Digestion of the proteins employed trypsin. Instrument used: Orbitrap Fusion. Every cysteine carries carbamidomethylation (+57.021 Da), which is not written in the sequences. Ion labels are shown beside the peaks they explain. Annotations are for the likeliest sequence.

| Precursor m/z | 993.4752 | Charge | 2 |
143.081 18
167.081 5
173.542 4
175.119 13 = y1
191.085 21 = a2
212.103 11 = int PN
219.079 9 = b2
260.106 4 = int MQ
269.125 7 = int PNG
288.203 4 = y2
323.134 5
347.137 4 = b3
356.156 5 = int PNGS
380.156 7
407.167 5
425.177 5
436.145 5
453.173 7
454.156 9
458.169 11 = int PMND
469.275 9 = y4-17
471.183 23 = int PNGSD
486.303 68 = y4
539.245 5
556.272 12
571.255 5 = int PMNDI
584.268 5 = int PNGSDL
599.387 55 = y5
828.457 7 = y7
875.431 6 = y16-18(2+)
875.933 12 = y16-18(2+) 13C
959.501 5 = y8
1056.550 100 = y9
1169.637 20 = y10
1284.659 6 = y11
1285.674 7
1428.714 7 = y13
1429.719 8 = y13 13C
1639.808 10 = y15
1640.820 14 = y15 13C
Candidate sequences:
  SMQPNGSDLPMNDIPTLR	99%
Formula: C82H136N24O29S2
Monoisotopic mass: 1984.9346 Da
Precursor mass error: +0.6 ppm
Matched intensity: 83%
Bond coverage: 12 of 17
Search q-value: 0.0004
Residues whose order the peaks leave open: S1-M2, P4-N5, G6-S7, N12-D13, P15-T16